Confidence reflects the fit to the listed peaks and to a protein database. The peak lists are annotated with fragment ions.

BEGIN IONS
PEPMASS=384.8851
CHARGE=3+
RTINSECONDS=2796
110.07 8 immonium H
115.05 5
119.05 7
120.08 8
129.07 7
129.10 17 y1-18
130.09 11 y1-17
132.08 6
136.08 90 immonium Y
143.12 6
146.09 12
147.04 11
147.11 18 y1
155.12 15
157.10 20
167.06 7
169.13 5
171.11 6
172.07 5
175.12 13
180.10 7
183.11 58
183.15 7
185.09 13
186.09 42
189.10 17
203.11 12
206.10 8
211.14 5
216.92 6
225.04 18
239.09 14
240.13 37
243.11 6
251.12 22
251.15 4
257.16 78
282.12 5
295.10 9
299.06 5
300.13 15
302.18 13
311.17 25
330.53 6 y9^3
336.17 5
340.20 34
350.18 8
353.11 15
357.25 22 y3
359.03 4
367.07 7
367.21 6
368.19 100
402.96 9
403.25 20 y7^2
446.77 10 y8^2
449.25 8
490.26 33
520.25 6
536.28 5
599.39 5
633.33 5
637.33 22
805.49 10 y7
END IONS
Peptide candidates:
#1 YPSPTHIPIK | highly likely, 90%
Modified residues: none
Formula: C55H85N13O14
Theoretical neutral mass: 1151.6339 Da
Mass error: -0.4 ppm
Explained intensity: 20%
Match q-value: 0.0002
Protein: histidinol-phosphate transaminase (A0A0F7SUF0)
Position in protein: 76-85
Protein's organism: Phaffia rhodozyma
Residues the ladder does not order: P4-I7, P8-I9

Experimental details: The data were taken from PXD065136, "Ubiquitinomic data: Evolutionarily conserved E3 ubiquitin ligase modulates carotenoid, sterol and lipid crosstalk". Sample origin: Phaffia rhodozyma. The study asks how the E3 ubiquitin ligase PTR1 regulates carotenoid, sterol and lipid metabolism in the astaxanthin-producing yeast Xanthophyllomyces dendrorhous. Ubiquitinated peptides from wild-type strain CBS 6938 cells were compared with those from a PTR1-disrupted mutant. The sample: strain: CBS 6938; material: cells; time: 12 h culture; extract: K-ε-GG ubiquitin remnant peptide enrichment. Cleaved with trypsin. Mass spectrometer: Q Exactive HF-X. Fragmentation method: HCD.